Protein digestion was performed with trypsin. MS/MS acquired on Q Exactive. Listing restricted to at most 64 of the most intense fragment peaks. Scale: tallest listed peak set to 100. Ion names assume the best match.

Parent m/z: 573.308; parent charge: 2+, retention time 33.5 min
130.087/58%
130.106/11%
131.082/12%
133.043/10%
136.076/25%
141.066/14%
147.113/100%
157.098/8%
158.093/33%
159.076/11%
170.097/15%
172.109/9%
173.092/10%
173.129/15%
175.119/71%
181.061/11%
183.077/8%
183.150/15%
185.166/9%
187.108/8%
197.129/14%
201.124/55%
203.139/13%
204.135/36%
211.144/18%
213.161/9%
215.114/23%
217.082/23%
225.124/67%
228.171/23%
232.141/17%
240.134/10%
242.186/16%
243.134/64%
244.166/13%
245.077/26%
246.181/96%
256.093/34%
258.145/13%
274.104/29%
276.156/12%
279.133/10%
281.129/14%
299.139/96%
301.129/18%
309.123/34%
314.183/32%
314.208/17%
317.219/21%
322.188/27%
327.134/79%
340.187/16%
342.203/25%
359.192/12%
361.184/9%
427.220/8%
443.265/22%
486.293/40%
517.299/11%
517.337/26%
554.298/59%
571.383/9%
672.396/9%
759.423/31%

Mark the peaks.
130.087 [y1-NH3] | 131.082 [a2] | 141.066 [b2-H2O] | 147.113 [y1] | 159.076 [b2] | 256.093 [b3-H2O] | 258.145 [y2-H2O] | 274.104 [b3] | 276.156 [y2] | 340.187 [PLE internal] | 427.220 [SPLE internal] | 486.293 [y4] | 672.396 [y6] | 759.423 [y7]

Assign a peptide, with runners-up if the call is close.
{"ASDLSVSPLEK": 0.99}

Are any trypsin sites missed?
No.

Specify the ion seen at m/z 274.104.
The m/z 274.104 peak is b3, meaning the first 3 residues (ASD), charge 1+.

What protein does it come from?
Pro-cathepsin H (A0A5F5PPS9), residues 73 to 83; number of other genes with the same peptide: 6.